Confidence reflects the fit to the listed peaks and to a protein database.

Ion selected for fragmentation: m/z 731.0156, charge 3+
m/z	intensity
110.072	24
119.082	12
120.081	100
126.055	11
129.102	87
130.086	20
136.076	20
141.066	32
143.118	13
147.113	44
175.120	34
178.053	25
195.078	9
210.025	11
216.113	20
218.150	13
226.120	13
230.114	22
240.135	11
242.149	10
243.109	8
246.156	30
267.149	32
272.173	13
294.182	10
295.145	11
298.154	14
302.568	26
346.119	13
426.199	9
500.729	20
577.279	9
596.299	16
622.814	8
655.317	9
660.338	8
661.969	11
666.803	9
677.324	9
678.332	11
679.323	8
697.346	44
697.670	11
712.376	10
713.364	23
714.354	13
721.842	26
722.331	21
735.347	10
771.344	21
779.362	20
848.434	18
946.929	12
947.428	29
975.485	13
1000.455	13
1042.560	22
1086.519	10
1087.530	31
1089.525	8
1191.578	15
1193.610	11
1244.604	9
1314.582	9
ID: TQFKENHDPEDVDKFVDK (prob. 90%)
Mods: none | Chemical formula: C96H143N25O34 | Bonds covered: 4 of 17 | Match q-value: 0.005 | Organism: Tenebrio molitor
Peak assignments:
  110.072 immonium H
  120.081 immonium F
  129.102 y1-H2O+
  130.086 y1-NH3+
  147.113 y1+
  230.114 b2+
  500.729 b8++
  596.299 y10++
  779.362 y13++
  1000.455 b8+
  1191.578 y10+

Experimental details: Organism(s): Tenebrio molitor. The study profiles the proteomes of adult yellow mealworm gonads to follow reproductive ageing. Ovaries and testes were taken from one eclosion cohort at 1, 20 and 50 days after eclosion: newly emerged adults, peak oviposition and post-peak. Sample conditions: material: ovary; time: 1 days post-eclosion. Digest: trypsin. MS instrument: Q Exactive HF | fragmentation: HCD.